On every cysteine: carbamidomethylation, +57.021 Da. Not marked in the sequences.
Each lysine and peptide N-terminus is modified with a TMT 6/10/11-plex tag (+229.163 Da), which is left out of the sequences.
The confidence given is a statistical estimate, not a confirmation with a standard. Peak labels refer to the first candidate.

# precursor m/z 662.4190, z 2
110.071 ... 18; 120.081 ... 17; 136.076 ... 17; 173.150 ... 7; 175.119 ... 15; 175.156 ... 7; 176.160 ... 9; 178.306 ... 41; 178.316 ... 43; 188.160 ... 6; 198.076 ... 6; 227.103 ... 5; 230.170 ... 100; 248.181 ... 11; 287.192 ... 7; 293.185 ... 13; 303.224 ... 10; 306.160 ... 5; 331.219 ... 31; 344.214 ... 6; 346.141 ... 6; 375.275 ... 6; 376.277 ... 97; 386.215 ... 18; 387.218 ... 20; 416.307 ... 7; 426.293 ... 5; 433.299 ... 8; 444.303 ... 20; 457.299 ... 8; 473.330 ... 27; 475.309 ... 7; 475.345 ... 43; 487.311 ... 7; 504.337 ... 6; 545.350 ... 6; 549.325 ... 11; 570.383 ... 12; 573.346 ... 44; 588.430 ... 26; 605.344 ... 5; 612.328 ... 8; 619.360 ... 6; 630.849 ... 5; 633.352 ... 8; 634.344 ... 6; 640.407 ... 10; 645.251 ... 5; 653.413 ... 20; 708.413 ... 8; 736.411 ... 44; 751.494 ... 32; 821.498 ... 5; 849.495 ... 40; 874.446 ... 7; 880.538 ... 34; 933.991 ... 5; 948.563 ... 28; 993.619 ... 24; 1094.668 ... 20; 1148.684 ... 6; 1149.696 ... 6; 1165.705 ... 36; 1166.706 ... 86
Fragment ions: y1 at 376.277, y2 at 475.345, y3 at 588.430, y4 at 751.494, y5 at 880.538, y6 at 993.619, b1 at 331.219, b2 at 444.303, b3 at 573.346, b4 at 736.411, b5 at 849.495, b6 at 948.563, b2-H2O at 426.293, a1 at 303.224, a2 at 416.307, a3 at 545.350, a4 at 708.413, a5 at 821.498, prec-H2O^2+ at 653.413, Imm-Y at 136.076, intact tag at 230.170
Shortlist:
  TIEYLVK (prob. 0.99)
PTMs: only the fixed ones
Share of listed intensity explained: 53%
Bonds covered: 6 of 6
Measured neutral mass: 1322.823 Da
Order not fixed by the main ion series: none

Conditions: The material is from Arabidopsis thaliana. The sample: strain: Col-4; material: seedlings; genotype: wild type; medium: half-strength Murashige and Skoog, 1% sucrose, agar; fraction: 5. The protein sample was treated with trypsin for digestion. Which instrument and fragmentation? Orbitrap Fusion Lumos and HCD.